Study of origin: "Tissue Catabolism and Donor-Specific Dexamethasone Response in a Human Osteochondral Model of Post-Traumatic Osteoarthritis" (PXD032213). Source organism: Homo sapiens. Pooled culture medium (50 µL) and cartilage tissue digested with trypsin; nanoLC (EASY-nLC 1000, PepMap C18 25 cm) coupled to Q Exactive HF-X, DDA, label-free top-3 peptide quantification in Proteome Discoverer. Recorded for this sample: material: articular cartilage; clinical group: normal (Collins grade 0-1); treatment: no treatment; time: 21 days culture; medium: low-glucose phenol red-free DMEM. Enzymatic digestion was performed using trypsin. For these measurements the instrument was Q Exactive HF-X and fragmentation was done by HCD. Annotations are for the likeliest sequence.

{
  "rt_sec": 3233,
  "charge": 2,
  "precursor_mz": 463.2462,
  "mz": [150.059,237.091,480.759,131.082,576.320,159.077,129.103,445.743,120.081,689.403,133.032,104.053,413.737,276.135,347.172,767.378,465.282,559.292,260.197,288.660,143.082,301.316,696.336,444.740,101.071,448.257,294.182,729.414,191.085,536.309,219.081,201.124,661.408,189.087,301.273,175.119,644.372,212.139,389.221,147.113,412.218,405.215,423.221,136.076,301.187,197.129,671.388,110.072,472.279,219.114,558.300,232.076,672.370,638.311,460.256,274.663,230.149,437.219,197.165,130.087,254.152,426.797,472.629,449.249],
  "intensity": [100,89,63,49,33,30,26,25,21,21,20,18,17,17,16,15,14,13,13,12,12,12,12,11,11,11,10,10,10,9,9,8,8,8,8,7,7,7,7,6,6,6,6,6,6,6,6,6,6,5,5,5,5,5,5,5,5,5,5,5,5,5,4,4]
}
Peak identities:
ion	m/z
y1 +M	150.059
y2 +S	237.091
y6	696.336
b2 +KT	230.149
b3 +A	301.187
b4 +F	448.257
b5 +Q	576.320
b5²⁺	288.660
b6 +I	689.403
y2-H2O	219.081
b2-H2O	212.139
b5-H2O	558.300
b5-NH3	559.292
b6-H2O	671.388
b6-NH3	672.370
a6	661.408
int(IS)	201.124
int(AF)	219.114
int(FQ)	276.135
int(AFQ)	347.172
int(FQI)	389.221
int(AFQI)	460.256
imm. Q	101.071
imm. M	104.053
imm. F	120.081
Best match: KTAFQISM
Assignment confidence: 0.99
Molecular formula: C41H68N10O12S
Theoretical neutral mass: 924.4739 Da
Error: +4.3 ppm
Explained intensity: 49%
Cleavages seen: 6 of 7
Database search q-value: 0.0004
Organism: Homo sapiens
Precursor neutral mass: 924.478 Da
Stretches of unproven order: K1-T2